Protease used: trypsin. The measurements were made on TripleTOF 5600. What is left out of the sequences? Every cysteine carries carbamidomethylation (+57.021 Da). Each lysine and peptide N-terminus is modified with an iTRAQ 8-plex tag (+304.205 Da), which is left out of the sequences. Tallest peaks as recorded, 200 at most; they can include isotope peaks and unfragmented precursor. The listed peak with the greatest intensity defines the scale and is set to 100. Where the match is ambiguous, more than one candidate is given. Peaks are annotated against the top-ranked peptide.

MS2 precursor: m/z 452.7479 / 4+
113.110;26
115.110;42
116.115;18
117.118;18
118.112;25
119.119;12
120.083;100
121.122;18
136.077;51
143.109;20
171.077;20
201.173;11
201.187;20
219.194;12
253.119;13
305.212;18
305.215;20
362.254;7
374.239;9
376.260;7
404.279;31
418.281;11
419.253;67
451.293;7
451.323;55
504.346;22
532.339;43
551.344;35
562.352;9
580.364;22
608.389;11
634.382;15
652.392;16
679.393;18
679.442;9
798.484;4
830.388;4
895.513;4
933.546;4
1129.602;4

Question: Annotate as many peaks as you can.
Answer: y2 at 580.364 | y3 at 679.442 | y5 at 895.513 | b1 at 419.253 | b2 at 532.339 | b7 at 1129.602 | y2-H2O at 562.352 | a2 at 504.346 | whole tag at 305.215 | reporter at 113.110 | reporter at 115.110 | reporter at 116.115 | reporter at 117.118 | reporter at 118.112 | reporter at 119.119 | reporter at 121.122

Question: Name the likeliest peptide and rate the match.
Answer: NLFFSTDVEK
Conf.: near certain, 98%
Alternative assignments: none